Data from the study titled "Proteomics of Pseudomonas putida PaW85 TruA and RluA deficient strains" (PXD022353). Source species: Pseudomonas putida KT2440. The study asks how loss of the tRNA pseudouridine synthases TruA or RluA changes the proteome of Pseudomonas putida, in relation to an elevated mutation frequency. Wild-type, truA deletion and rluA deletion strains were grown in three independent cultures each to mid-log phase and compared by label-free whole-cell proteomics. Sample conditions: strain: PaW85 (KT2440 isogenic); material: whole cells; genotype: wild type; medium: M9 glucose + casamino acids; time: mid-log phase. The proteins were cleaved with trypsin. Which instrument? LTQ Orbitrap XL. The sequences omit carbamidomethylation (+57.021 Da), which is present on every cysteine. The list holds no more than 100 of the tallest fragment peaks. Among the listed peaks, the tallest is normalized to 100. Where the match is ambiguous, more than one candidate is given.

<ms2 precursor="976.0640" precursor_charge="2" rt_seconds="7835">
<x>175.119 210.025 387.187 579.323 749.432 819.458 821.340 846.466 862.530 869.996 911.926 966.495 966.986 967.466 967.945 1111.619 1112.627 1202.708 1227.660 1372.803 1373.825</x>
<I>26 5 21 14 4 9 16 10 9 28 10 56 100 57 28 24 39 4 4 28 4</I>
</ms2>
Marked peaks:
1202.708  y11
1372.803  y13
819.458  y15 2+
869.996  y16 2+
579.323  b5
749.432  b7
862.530  b8
846.466  b16 2+
Candidate: IVTHQGLLSSKDVELAIK - 90%
Modified residues: none
Elemental formula: C87H151N23O27
Mass error: -0.8 ppm
Intensity explained: 21%
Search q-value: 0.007
Protein match: Integration host factor subunit beta (ihfB, P0A128)
Protein's organism: Pseudomonas putida
Precursor neutral mass: 1950.113 Da
Residues whose order the peaks leave open: I1-V2, H4-Q5, G6-L7, S9-A16, I17-K18